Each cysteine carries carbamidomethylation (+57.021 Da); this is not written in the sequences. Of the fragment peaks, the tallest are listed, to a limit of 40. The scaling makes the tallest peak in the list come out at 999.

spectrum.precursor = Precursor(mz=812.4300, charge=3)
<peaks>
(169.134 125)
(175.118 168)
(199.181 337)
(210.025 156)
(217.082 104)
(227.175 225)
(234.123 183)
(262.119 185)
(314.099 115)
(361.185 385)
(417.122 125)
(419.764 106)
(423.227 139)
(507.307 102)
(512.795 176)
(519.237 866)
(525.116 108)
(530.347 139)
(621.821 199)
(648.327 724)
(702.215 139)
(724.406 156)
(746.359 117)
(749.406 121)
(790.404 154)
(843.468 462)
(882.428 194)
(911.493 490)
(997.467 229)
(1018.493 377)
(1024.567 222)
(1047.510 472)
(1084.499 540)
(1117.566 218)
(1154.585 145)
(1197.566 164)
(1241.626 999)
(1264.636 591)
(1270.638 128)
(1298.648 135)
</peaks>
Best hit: GEPIKPFAAILTLSDSFPQFEK
Chance of being right: 0.90
Lower-ranked matches: nothing close
Modifications: none; Elemental formula: C115H175N25O33; Calculated monoisotopic mass: 2434.2784 Da; Intensity explained: 28%; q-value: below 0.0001; Organism: Caenorhabditis elegans; Measured neutral mass: 2434.268 Da
Peak annotations: 423.23 -> y3 | 512.80 -> b10²⁺ | 648.33 -> y5 | 882.43 -> y7 | 911.49 -> b9 | 997.47 -> y8 | 1024.57 -> b10 | 1084.50 -> y9 | 1197.57 -> y10 | 1298.65 -> y11

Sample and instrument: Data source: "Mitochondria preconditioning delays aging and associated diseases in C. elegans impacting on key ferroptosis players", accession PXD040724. The biological source of the sample is Caenorhabditis elegans. The sample: material: whole worms; extract: tryptic digest of worm lysate. Proteolysis: trypsin. Instrument | Q Exactive.